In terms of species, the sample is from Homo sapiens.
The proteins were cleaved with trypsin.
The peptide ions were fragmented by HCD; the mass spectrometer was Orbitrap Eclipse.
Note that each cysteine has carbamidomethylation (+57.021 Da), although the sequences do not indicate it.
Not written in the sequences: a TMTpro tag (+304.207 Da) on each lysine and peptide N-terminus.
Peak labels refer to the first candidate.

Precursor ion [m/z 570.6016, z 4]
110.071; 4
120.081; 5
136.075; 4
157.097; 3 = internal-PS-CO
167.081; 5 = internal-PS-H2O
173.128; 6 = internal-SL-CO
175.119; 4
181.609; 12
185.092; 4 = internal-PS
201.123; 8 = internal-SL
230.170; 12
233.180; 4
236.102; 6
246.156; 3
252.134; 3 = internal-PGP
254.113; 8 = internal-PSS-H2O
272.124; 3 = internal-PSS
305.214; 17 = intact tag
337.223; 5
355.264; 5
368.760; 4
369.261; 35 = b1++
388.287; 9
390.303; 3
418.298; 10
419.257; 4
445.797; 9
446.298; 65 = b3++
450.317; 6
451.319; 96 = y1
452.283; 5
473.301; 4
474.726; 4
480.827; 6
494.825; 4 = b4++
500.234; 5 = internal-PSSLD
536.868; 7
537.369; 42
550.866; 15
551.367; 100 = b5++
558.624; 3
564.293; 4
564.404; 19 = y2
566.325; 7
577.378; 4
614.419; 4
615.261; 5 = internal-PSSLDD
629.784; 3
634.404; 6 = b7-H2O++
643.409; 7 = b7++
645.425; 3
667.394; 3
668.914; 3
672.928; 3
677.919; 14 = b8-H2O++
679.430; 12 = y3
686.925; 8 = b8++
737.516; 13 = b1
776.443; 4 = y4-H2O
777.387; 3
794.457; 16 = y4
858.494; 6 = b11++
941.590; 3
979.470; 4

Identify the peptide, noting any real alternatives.
KPGPLPSSLDDLK
P(correct): 99%

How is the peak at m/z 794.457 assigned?
At m/z 794.457: y4, corresponding to the last 4 residues (DDLK), charge 1+.